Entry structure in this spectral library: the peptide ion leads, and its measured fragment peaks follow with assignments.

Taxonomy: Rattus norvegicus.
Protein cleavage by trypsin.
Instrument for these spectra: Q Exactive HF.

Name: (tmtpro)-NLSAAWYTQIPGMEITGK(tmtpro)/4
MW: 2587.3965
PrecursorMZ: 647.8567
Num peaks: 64
110.071 4
120.081 7
136.076 25 imm(Y)
155.081 11 internal PG
159.092 51 imm(W)
187.087 4
215.139 3 internal IT
230.114 9 internal TQ
230.170 5
233.180 3
261.090 4 internal ME
271.140 4
286.122 8 internal PGM
305.214 5 cleaved tag
328.161 13
375.166 4 internal YTQ-H2O
387.169 6
393.177 4 internal YTQ
399.199 18
415.164 27 internal PGME
419.257 6 b1
440.283 4
451.320 24 y1
500.254 4
508.341 57 y2
512.283 9
522.357 21
528.248 7 internal PGMEI
532.342 7 b2
546.359 7
583.304 7
601.363 16 b3-H2O
609.389 63 y3
609.875 4
619.374 12 b3
635.441 3
672.400 11 b4-H2O
682.373 8
690.411 32 b4
722.473 11 y4
733.454 4 a5
741.422 4
750.469 4
761.448 100 b5
795.458 8
851.515 5 y5
855.465 5
908.542 4
919.533 8 a6
947.527 46 b6
1083.575 15
1110.590 12 b7
1118.620 6 y8-H2O
1136.630 25 y8
1182.643 5
1193.628 7 b8-H2O
1211.640 10 b8
1249.720 3 y9
1316.806 7
1321.685 9 b9-H2O
1339.698 6 b9
1429.891 5
1434.770 7 b10-H2O
1452.780 8 b10
Confidence: 99%

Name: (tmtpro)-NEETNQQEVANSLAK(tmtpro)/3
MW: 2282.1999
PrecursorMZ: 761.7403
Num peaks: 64
202.082 7 internal NS
230.170 6
240.098 8 internal QE-H2O
241.082 5
243.109 7 internal NQ
255.109 5 internal ANS-H2O
257.124 6 internal QQ
258.108 16 internal QE
273.119 6 internal ANS
305.214 7 cleaved tag
327.130 5
354.141 4
369.140 6
388.288 4
419.257 11 b1
437.715 5
438.162 5
451.320 54 y1
501.744 6
521.354 5
522.357 100 y2
548.300 17 b2
621.781 4
635.441 34 y3
649.348 4 a3
677.342 60 b3
704.463 5 y4-H2O
722.473 29 y4
742.368 6
750.395 5 a4
778.390 59 b4
818.505 4 y5-H2O
819.489 9 y5-NH3
836.516 33 y5
864.438 5 a5
874.422 6 b5-H2O
875.406 5 b5-NH3
889.541 4 y6-H2O
890.526 12 y6-NH3
892.432 60 b5
907.553 31 y6
909.458 13
985.453 6
989.595 4 y7-NH3
992.496 7 a6
1001.478 4
1003.465 11 b6-NH3
1006.622 9 y7
1020.491 92 b6
1037.517 8
1114.498 5
1129.535 5
1131.523 21 b7-NH3
1135.665 4 y8
1148.550 45 b7
1243.541 9
1258.577 6
1260.567 29 b8-NH3
1277.593 84 b8
1359.635 5 b9-NH3
1376.661 12 b9
1447.699 6 b10
1630.754 4 b12-H2O
1648.773 4 b12
Confidence: 99%

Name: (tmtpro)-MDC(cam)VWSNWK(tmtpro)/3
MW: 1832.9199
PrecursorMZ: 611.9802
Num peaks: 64
116.016 4
157.061 1
159.092 100 imm(W)
170.060 3
185.056 2
187.087 6
202.082 3 internal SN
230.170 4
232.177 1
233.180 3
256.108 1 internal WS-H2O
257.092 1
273.135 3
274.119 1 internal WS
284.103 1
284.658 1
305.215 5 cleaved tag
359.195 3
367.711 1 y3-NH3++
371.135 1
388.288 3
436.255 11 b1
450.317 3
451.320 52 y1
477.299 2
551.282 28 b2
568.308 6
619.302 1
620.304 23
620.373 9 y2-NH3
636.399 2
637.399 27 y2
647.383 1
683.317 15 a3
691.379 2
710.310 4
711.312 74 b3
719.372 8
734.416 7 y3-NH3
750.440 1
751.442 13 y3
762.411 1
781.384 1
782.386 27 a4
803.438 3
809.379 3
810.381 60 b4
820.460 2 y4-H2O
821.448 11 y4-NH3
838.474 19 y4
867.402 2
936.423 6
954.434 3
968.466 4 a5
989.513 1
996.460 12 b5
1007.527 4 y5-NH3
1024.552 3 y5
1065.482 3 b6-H2O
1083.492 2 b6
1197.536 3 b7
1384.602 1
1655.761 1
1815.894 3
Confidence: 99%

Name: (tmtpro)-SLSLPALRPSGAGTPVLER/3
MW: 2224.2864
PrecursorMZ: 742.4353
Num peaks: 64
110.071 4
112.087 2 imm(R-NH3)
120.081 3
169.097 2
175.119 14 y1
230.170 2
305.214 2 cleaved tag
355.161 2
392.246 2 b1
421.256 3
451.320 2
574.352 2 b3-H2O
592.363 5 b3
613.367 3 y5
687.436 2 b4-H2O
693.426 3
705.447 9 b4
752.423 2 y15-NH3++
771.437 2 y7
802.495 2 b5
831.486 2
873.536 3 b6
962.063 2
986.527 2 y10
1039.554 2
1056.579 2
1066.562 2 y11-NH3
1073.603 2
1083.580 25 y11
1142.722 4 b8
1185.641 4
1222.655 4 y12-NH3
1270.733 2
1324.704 2
1407.779 2
1460.818 2
1504.831 10
1512.889 3
1521.856 6
1568.909 2
1584.942 3 a14
1594.922 3 b14-H2O
1612.935 9 b14
1634.942 2
1721.973 4
1782.062 3
1810.057 6
1835.058 3
1891.049 2
1894.058 2
1921.086 2
1994.126 4
1997.133 4
2007.133 2
2022.139 13
2035.151 4
2048.141 8
2051.156 17
2065.158 77
2068.168 100
2095.161 14
2182.271 3
2208.286 2
2226.297 97
Confidence: 99%

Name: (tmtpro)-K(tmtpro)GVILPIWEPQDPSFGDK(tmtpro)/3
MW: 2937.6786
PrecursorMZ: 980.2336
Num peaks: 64
115.086 2
138.055 2
159.092 6 imm(W)
183.149 3 internal LP-CO
211.144 3 internal LP
226.118 6 internal PQ
230.170 3
233.180 2
244.093 2 internal QD
294.181 3
305.214 3 cleaved tag
316.129 2 internal WE
323.225 2
341.145 16 internal PQD
388.288 2
397.224 3 internal PIW
451.320 15 y1
535.324 2
552.350 4
566.347 4 y2
623.368 19 y3
737.518 10 b1
770.437 11 y4
794.538 4 b2
844.347 2
846.554 2
857.469 9 y5
865.611 9 a3
893.606 26 b3
936.510 3 y6-H2O
953.520 3
954.521 71 y6
959.638 4
962.648 4
1006.690 51 b4
1051.525 5
1069.549 16 y7
1078.639 2
1091.780 7 a5
1119.774 100 b5
1134.522 3
1169.775 5
1180.580 2 y8-NH3
1197.607 3 y8
1216.827 14 b6
1259.622 2
1294.660 42 y9
1301.917 11 a7
1329.912 48 b7
1379.747 3
1405.692 2 y10-H2O
1423.702 2 y10
1472.005 5
1484.895 3
1487.995 9 a8
1515.988 12 b8
1617.038 3 a9
1637.830 4
1645.033 27 b9
1883.897 4
1940.917 2
2069.961 8
2386.084 3
2938.505 4
Confidence: 99%